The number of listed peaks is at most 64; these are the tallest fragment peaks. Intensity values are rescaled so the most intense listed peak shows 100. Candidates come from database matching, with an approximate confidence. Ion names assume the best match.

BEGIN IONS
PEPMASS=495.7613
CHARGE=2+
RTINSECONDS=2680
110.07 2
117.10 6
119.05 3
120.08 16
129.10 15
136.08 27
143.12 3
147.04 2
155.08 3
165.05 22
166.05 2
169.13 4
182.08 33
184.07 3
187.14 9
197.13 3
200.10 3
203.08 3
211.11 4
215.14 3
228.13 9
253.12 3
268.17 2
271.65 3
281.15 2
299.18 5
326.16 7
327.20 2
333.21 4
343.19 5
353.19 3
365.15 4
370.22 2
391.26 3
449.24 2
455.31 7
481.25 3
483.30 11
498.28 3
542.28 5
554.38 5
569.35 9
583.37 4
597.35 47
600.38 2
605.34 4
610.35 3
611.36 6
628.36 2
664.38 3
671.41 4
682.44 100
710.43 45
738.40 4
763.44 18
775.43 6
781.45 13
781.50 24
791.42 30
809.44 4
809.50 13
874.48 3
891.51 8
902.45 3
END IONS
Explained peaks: 182.08 = y1, 791.42 = y6, 136.08 = Imm-Y, 781.45 = a7, 542.28 = b4, 809.44 = b7, 605.34 = y5, 738.40 = b6, 902.45 = y7-NH3, 253.12 = y2, 200.10 = b2, 271.65 = b4++, 449.24 = y4
Top candidate: AQWRPVAY, probability 99%
Elemental formula: C47H67N13O11; Mass error: -0.3 ppm; Bonds covered: 5 of 7; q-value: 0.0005; From protein: Glycosylated lysosomal membrane protein (GLMP, Q8WWB7); Protein positions: 280-287; Order not shown by the fragments: A1-Q2, P5-V6

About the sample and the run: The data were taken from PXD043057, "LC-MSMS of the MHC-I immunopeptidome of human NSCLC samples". The sample under study is from Homo sapiens. Keep in mind that nobody digested this sample with a protease before measuring it. Instrument = orbitrap.